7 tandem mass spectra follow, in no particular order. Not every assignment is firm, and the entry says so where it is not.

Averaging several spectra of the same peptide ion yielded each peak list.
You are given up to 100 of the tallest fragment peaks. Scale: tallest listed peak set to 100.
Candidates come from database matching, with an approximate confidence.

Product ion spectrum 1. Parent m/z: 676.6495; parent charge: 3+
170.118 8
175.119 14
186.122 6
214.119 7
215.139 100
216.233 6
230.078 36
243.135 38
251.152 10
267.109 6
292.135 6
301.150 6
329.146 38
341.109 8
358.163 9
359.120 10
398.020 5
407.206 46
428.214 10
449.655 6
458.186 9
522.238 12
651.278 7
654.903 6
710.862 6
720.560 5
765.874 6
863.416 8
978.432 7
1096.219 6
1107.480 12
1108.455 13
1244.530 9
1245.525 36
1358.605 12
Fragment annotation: [(175.119, "y1"), (407.206, "y3"), (522.238, "y4"), (651.278, "y5"), (1108.455, "y9"), (1245.525, "y10"), (1358.605, "y11"), (243.135, "b2"), (358.163, "b3"), (215.139, "a2"), (186.122, "int(NV-CO)"), (214.119, "int(NV)"), (230.078, "int(DN)"), (251.152, "int(IH)"), (267.109, "int(HE)"), (329.146, "int(DNV)"), (341.109, "int(EDN-H2O)"), (359.120, "int(EDN)"), (428.214, "int(DNVV)"), (458.186, "int(EDNV)")]
Peptide call: IEDNVVIHEN(+0.98)NVEN(+0.98)MTR 0.50 / IEDNVVIHENN(+0.98)VEN(+0.98)MTR 0.30 / IEDN(+0.98)VVIHENNVEN(+0.98)MTR 0.15
Localization is not certain.
Organism: Escherichia coli

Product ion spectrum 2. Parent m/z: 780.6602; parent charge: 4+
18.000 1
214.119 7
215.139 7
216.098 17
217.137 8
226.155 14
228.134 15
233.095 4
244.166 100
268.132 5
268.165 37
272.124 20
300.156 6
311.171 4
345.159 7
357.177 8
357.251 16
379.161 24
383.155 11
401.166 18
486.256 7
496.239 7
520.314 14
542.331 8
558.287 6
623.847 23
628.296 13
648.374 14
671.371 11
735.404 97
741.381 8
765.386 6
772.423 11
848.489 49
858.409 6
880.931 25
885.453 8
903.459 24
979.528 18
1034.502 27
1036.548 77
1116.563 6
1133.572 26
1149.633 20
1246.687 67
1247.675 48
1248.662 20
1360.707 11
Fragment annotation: [(244.166, "y2"), (357.251, "y3"), (520.314, "y4"), (648.374, "y5"), (735.404, "y6"), (848.489, "y7"), (979.528, "y8"), (1036.548, "y9"), (1149.633, "y10"), (1246.687, "y11"), (623.847, "y11(2+)"), (542.331, "b5"), (671.371, "b6"), (772.423, "b7"), (903.459, "b8"), (1034.502, "b9"), (1133.572, "b10"), (1360.707, "b12"), (880.931, "b16(2+)"), (226.155, "y2-H2O"), (885.453, "b8-H2O"), (558.287, "b10-H2O(2+)"), (214.119, "int(VN)"), (216.098, "int(SQ)"), (228.134, "int(NL)"), (233.095, "int(TM)"), (268.165, "int(PLG)"), (272.124, "int(GVD)"), (300.156, "int(LEG)"), (345.159, "int(MVN)"), (357.177, "int(NLE)"), (379.161, "int(SQY)"), (401.166, "int(EGVD)"), (1247.675, "y11+i"), (1248.662, "y11+2i")]
Peptide call: IKNSVETMMVNLEGVDIPLGMISQYLPK 0.99
Bond coverage: 18 of 27
Organism: Escherichia coli

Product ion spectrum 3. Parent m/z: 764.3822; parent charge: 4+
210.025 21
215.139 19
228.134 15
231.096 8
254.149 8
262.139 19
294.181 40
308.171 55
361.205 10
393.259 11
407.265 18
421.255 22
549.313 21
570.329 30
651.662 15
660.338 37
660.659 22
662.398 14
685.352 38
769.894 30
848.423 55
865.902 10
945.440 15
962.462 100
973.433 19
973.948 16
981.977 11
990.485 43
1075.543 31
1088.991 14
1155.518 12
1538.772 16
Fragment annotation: [(294.181, "y2"), (407.265, "y3"), (570.329, "y4"), (685.352, "y5"), (848.423, "y6"), (962.462, "y7"), (1075.543, "y8"), (308.171, "b3"), (421.255, "b4"), (549.313, "b5"), (662.398, "b6"), (1538.772, "b14"), (769.894, "b14(2+)"), (990.485, "b19(2+)"), (660.659, "b19(3+)"), (945.440, "y7-NH3"), (981.977, "b19-NH3(2+)"), (393.259, "a4"), (228.134, "int(IN)")]
Peptide call: IGHLQIADNPHRGEPGTGEINYDYLFK 0.90
Bond coverage: 12 of 26
Organism: Escherichia coli

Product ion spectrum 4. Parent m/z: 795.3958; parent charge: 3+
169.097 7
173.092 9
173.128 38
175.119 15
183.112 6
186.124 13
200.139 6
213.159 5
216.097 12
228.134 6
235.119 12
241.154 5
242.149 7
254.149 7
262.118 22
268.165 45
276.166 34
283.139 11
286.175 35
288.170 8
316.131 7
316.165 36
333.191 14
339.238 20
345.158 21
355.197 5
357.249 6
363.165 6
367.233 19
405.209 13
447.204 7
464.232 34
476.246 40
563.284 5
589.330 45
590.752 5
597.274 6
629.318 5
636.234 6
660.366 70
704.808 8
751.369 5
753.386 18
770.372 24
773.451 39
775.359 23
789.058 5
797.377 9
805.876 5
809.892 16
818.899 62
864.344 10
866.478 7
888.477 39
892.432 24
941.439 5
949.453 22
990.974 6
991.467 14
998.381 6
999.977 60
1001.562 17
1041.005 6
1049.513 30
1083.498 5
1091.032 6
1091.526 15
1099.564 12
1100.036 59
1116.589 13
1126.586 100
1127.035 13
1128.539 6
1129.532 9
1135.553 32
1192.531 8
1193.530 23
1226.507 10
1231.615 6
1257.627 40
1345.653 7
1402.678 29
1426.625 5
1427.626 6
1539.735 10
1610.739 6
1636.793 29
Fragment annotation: [(175.119, "y1"), (276.166, "y2"), (405.209, "y3"), (476.246, "y4"), (589.330, "y5"), (660.366, "y6"), (773.451, "y7"), (888.477, "y8"), (1001.562, "y9"), (1116.589, "y10"), (1231.615, "y11"), (1345.653, "y12"), (1402.678, "y13"), (1539.735, "y14"), (770.372, "y14(2+)"), (1636.793, "y15"), (818.899, "y15(2+)"), (892.432, "y16(2+)"), (286.175, "b3"), (1099.564, "y10-NH3"), (809.892, "y15-H2O(2+)"), (941.439, "y17-NH3(2+)"), (991.467, "y18-H2O(2+)"), (1041.005, "y19-H2O(2+)"), (1091.526, "y20-H2O(2+)"), (1127.035, "y21-H2O(2+)"), (268.165, "b3-H2O"), (367.233, "b4-H2O"), (1135.553, "b11-H2O"), (173.092, "int(AT)"), (235.119, "int(PH)"), (636.234, "int(PHGNDD)")]
Peptide call: IATVTN(+0.98)FPHGNDDIDIALAETR 0.99
Bond coverage: 17 of 21
Organism: Escherichia coli

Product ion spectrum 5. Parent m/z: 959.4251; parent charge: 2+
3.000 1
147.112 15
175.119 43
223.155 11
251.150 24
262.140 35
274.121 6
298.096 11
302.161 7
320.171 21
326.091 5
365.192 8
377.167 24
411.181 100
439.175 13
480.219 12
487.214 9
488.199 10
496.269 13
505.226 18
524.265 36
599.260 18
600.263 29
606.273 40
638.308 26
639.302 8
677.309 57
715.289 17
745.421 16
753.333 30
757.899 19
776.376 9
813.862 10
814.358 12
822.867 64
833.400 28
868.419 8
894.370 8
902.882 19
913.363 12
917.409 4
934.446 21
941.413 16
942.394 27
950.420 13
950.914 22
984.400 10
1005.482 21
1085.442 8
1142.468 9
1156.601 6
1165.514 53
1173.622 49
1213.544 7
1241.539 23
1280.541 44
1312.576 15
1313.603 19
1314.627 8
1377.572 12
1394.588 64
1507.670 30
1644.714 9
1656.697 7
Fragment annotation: [(147.112, "y1"), (262.140, "y2"), (377.167, "y3"), (505.226, "y4"), (606.273, "y5"), (677.309, "y6"), (776.376, "y7"), (833.400, "y8"), (934.446, "y9"), (1005.482, "y10"), (1165.514, "y11"), (1280.541, "y12"), (1394.588, "y13"), (1507.670, "y14"), (1644.714, "y15"), (822.867, "y15(2+)"), (902.882, "y16(2+)"), (274.121, "b2"), (411.181, "b3"), (524.265, "b4"), (638.308, "b5"), (753.333, "b6"), (913.363, "b7"), (984.400, "b8"), (1085.442, "b9"), (1142.468, "b10"), (1241.539, "b11"), (1312.576, "b12"), (1656.697, "b15"), (487.214, "y4-H2O"), (488.199, "y4-NH3"), (813.862, "y15-H2O(2+)"), (814.358, "y15-NH3(2+)"), (894.370, "y16-NH3(2+)"), (496.269, "a4"), (1213.544, "a11"), (950.420, "precursor-H2O(2+)"), (950.914, "precursor-NH3(2+)"), (223.155, "int(HL-CO)"), (251.150, "int(HL)"), (298.096, "int(C(+57.02)H)"), (365.192, "int(HLN)"), (480.219, "int(HLNN(+0.98))"), (639.302, "b5+i")]
Peptide call: IC(+57.02)HLNN(+0.98)C(+57.02)ATGVATQDDK 0.98
Bond coverage: 16 of 16
Organism: Escherichia coli

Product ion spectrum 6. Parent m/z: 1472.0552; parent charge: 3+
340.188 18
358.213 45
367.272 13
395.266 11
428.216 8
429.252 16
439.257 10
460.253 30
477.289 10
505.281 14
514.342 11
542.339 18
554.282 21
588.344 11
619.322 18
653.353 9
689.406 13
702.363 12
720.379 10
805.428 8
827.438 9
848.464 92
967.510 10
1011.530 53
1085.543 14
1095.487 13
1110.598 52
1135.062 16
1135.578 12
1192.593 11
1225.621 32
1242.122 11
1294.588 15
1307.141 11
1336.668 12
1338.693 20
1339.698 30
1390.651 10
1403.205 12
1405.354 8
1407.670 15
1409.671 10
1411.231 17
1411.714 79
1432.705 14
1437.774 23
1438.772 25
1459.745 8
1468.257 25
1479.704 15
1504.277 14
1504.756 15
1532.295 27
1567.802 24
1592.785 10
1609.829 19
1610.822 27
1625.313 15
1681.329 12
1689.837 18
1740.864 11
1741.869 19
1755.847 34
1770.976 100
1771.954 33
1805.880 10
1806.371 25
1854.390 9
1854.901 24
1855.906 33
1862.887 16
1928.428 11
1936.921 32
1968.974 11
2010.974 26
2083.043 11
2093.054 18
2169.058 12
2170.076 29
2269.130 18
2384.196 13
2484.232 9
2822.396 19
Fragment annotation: [(460.253, "y4"), (588.344, "y5"), (848.464, "y7"), (1011.530, "y8"), (1110.598, "y9"), (1225.621, "y10"), (1338.693, "y11"), (1437.774, "y12"), (1609.829, "y14"), (805.428, "y14(2+)"), (1740.864, "y15"), (1855.906, "y16"), (1968.974, "y17"), (2083.043, "y18"), (2170.076, "y19"), (1085.543, "y19(2+)"), (2269.130, "y20"), (1135.062, "y20(2+)"), (2384.196, "y21"), (1192.593, "y21(2+)"), (1242.122, "y22(2+)"), (2822.396, "y25"), (1411.714, "y25(2+)"), (1468.257, "y26(2+)"), (1532.295, "y28(2+)"), (1567.802, "y29(2+)"), (1625.313, "y30(2+)"), (1805.880, "y33(2+)"), (1936.921, "y35(2+)"), (395.266, "b4"), (542.339, "b5"), (689.406, "b6"), (1479.704, "b14"), (1592.785, "b15"), (1689.837, "b16"), (1403.205, "y25-NH3(2+)"), (1459.745, "y26-NH3(2+)"), (1681.329, "y31-NH3(2+)"), (1854.390, "y34-H2O(2+)"), (1854.901, "y34-NH3(2+)"), (1928.428, "y35-NH3(2+)"), (1390.651, "b13-H2O"), (367.272, "a4"), (514.342, "a5"), (340.188, "int(PIE)"), (358.213, "int(PIF)"), (429.252, "int(APIF)"), (439.257, "int(PIEV)"), (505.281, "int(PIFF)"), (554.282, "int(PIEVD)"), (653.353, "int(PIEVDV)"), (1135.578, "y20(2+)+i"), (1339.698, "y11+i"), (1438.772, "y12+i"), (1610.822, "y14+i"), (1741.869, "y15+i"), (1806.371, "y33(2+)+i")]
Peptide call: IAPIFFN(+0.98)TMEDAGALPIEVDVSNLN(+0.98)MGDVIDVYPYKGEVR 0.90 / IAPIFFN(+0.98)TMEDAGALPIEVDVSN(+0.98)LNMGDVIDVYPYKGEVR 0.10
Localization is not certain.
Bond coverage: 27 of 39
Organism: Escherichia coli

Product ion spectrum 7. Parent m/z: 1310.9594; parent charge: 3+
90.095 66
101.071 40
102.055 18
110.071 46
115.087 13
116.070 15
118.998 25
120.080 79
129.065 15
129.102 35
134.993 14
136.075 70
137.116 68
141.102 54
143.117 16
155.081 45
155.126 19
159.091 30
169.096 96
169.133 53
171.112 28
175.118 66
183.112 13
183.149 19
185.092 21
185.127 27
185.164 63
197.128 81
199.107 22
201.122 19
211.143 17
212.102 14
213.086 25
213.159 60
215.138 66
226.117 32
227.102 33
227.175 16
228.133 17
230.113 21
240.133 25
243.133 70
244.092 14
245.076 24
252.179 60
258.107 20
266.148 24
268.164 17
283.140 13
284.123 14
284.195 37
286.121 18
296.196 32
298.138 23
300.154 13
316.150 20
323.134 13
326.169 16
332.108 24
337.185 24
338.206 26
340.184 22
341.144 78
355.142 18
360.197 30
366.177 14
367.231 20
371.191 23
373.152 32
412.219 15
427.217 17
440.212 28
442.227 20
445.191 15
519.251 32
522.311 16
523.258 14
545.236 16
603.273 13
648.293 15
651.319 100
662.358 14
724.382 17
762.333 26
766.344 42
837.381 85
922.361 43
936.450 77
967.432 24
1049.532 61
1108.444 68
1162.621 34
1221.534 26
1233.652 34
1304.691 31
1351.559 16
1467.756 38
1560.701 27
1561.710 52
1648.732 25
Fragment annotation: [(175.118, "y1"), (360.197, "y3"), (523.258, "y4"), (651.319, "y5"), (766.344, "y6"), (837.381, "y7"), (936.450, "y8"), (1049.532, "y9"), (1162.621, "y10"), (1233.652, "y11"), (1304.691, "y12"), (1467.756, "y13"), (213.159, "b2"), (284.195, "b3"), (185.164, "a2"), (212.102, "int(PGG)"), (230.113, "int(GAT)"), (258.107, "int(AEG)"), (283.140, "int(PGGA)"), (286.121, "int(MPG)"), (300.154, "int(VAE)"), (341.144, "int(PDQ)"), (366.177, "int(IHN(+0.98))"), (371.191, "int(VAEA)"), (440.212, "int(PDQV)"), (603.273, "int(PDQVY)"), (101.071, "imm Q"), (102.055, "imm E"), (110.071, "imm H"), (136.075, "imm Y")]
Peptide call: IVAEAACAEGETIHN(+0.98)MPGGATPDQVYAALLVADQYGQR 0.90
Bond coverage: 14 of 37
Organism: Escherichia coli

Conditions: organism=Escherichia coli. Fragmentation technique: HCD.